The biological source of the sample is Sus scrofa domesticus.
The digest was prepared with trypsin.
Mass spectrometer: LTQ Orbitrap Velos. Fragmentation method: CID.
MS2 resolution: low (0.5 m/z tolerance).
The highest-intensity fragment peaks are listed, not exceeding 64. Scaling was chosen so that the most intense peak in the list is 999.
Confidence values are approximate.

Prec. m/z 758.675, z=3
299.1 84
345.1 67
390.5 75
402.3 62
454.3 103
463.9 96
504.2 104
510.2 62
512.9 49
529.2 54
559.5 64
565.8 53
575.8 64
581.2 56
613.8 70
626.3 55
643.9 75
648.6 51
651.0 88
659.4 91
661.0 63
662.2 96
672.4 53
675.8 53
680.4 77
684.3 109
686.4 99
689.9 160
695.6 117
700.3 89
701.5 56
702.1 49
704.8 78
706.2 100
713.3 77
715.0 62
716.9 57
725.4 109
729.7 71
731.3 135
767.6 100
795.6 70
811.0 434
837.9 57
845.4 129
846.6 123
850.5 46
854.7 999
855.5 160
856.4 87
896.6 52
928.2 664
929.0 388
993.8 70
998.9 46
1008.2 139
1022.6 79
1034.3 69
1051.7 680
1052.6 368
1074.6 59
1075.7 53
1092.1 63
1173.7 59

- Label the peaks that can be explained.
  * 626.3 = y5
* 463.9 = y8++ +VNS
* 659.4 = y11++ +FED
* 767.6 = y13++ +SE
* 811.0 = y14++ +S
* 854.7 = y15++ +S
* 928.2 = y16++ +F
* 1008.2 = y17++ +C[+57.0215]
* 1051.7 = y18++ +S
* 725.4 = y19+++ +A
* 845.4 = y15-H2O++

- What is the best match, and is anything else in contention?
  #1 TASC[+57.0215]FSSSEFEDVNSHVSKR - high

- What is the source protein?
  Testis expressed 48 (TEX48, A0A8D0RZV3), residues 75 to 94.

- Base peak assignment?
  m/z 854.7 corresponds to y15++, i.e. the last 15 residues (SSSEFEDVNSHVSKR), charge 2+.

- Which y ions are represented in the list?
  y5, y8, y11, y13, y14, y15, y16, y17, y18 and y19.

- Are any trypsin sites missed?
  It contains 1, located after K19.